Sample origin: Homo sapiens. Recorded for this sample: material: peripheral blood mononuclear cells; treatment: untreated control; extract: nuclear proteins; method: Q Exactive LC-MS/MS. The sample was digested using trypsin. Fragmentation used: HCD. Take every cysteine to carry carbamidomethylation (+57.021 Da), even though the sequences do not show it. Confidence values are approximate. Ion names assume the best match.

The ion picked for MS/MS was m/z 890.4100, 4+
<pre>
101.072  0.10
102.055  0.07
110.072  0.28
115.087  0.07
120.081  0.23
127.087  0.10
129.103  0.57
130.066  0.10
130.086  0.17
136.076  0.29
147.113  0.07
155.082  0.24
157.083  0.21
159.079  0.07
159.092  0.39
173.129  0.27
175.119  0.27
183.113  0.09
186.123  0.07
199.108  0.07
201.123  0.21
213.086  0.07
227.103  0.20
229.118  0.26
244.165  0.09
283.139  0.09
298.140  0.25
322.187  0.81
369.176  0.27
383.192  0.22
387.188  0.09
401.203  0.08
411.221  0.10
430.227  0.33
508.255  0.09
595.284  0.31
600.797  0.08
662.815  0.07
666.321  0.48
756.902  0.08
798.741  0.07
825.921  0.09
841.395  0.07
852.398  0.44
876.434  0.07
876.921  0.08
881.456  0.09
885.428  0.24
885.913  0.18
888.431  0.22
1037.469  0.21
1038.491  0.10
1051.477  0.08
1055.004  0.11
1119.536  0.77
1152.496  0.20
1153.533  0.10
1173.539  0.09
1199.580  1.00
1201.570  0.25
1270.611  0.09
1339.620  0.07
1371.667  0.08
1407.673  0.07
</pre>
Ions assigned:
- Q immonium, 101.072
- E immonium, 102.055
- F immonium, 120.081
- W immonium, 159.092
- y(1), 175.119
- b(2)-NH3, 227.103
- internal-PGQ, 283.139
- y(5)^2, 298.140
- y(2), 322.187
- y(4), 508.255
- y(5), 595.284
- b(12)^2, 662.815
- y(6), 666.321
- b(16)-NH3^2, 841.395
- y(7), 852.398
- b(17)-H2O^2, 876.434
- b(17)-NH3^2, 876.921
- b(17)^2, 885.428
- precursor-NH3^4, 885.913
- y(9), 1037.469
- b(21)^2, 1055.004
- y(10), 1152.496
Peptide call: KDRWEEAGPPSALSSSAPGQGPEADGQWASADFR via the M+1 peak
Reliability: 0.80
Other possibilities: KDRWEEAGPPSALSSSAPGQ[Deamidated]GPEADGQWASADFR (0.10)
Organism: Homo sapiens
Observed mass: 3557.611 Da (M+1 peak)